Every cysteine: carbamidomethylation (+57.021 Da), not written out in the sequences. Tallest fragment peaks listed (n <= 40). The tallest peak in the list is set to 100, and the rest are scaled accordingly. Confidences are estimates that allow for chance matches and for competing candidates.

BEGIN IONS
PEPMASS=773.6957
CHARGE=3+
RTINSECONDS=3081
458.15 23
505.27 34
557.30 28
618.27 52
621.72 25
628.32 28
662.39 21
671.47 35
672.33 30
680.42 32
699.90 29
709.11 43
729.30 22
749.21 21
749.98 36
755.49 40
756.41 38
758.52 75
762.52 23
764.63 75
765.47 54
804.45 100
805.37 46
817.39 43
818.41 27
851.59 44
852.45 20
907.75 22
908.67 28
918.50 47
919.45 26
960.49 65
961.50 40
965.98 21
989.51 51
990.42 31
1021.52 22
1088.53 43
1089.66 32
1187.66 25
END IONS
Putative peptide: VASEQ(+0.98)SSHATCTVGVWIDAGSR, 45%
Peak identities:
- 804.45: y(7)
- 758.52: b(15)^2
- 960.49: y(9)
- 618.27: y(6)
- 805.37: y(7) M+1
- 851.59: b(16)^2
- 709.11: b(14)^2
- 961.50: y(9) M+1
- 505.27: y(5)
- 680.42: b(13)^2
- 699.90: b(14)-18^2
- 621.72: b(12)-18^2
- 907.75: b(17)^2
- 662.39: a(7)

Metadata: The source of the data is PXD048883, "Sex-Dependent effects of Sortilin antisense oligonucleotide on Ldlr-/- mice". The sample was taken from Mus musculus. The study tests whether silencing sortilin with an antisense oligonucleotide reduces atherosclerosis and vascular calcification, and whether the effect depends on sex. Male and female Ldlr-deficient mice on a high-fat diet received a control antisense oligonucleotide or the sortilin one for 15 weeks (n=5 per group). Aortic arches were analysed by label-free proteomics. enzyme=trypsin. Acquisition: CID on Orbitrap Fusion Lumos. Fragments were measured at unit resolution, so match them within 0.5 m/z.